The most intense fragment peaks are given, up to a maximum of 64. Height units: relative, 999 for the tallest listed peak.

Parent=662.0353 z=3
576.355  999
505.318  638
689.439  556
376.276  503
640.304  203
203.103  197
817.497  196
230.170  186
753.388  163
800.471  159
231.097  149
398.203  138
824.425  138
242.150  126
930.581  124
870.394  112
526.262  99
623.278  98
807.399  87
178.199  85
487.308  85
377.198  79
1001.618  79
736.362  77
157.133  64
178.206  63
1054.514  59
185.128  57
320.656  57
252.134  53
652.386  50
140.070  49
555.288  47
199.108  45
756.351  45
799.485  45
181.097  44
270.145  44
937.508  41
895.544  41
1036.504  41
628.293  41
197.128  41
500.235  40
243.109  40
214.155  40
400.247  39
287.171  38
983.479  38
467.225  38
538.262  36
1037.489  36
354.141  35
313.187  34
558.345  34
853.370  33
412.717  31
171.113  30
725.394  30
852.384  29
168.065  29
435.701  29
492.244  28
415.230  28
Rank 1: TEPTAQQNLALQLAEK[+229.1629] (very strong, 99%)
Matched intensity: 79% | Protein: Eukaryotic translation initiation factor 3 subunit C (Eif3c, Q8R1B4) | Protein positions: 845-860
Assigned peaks: 157.133 internal LA-CO, 171.113 internal PT-CO, 181.097 internal PT-H2O, 185.128 internal LA, 199.108 internal PT, 203.103 a2, 214.155 internal LQ-CO, 230.170 cleaved tag, 231.097 b2, 242.150 internal LQ, 243.109 internal QN, 252.134 internal PTA-H2O, 270.145 internal PTA, 313.187 internal ALQ, 376.276 y1, 398.203 internal PTAQ, 400.247 y5-H2O(2+), 487.308 y2-H2O, 500.235 b5, 505.318 y2, 526.262 internal PTAQQ, 558.345 y3-H2O, 576.355 y3, 628.293 b6, 640.304 internal PTAQQN, 689.439 y4, 756.351 b7, 799.485 y5-H2O, 800.471 y5-NH3, 817.497 y5, 852.384 b8-H2O, 853.370 b8-NH3, 870.394 b8, 930.581 y6, 983.479 b9, 1001.618 y7, 1036.504 b10-H2O, 1037.489 b10-NH3, 1054.514 b10

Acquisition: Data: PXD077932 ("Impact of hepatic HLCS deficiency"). This sample is of Mus musculus origin. Sample details: run type: fraction series; material: liver; genotype: Hlcs floxed; time: 24 h fasted; tmt mix: eGFP-injected control and iCre-injected Hlcs liver knockout; fraction: 17. The digesting enzyme was trypsin. Note that the data were acquired on Orbitrap Fusion Lumos with HCD fragmentation.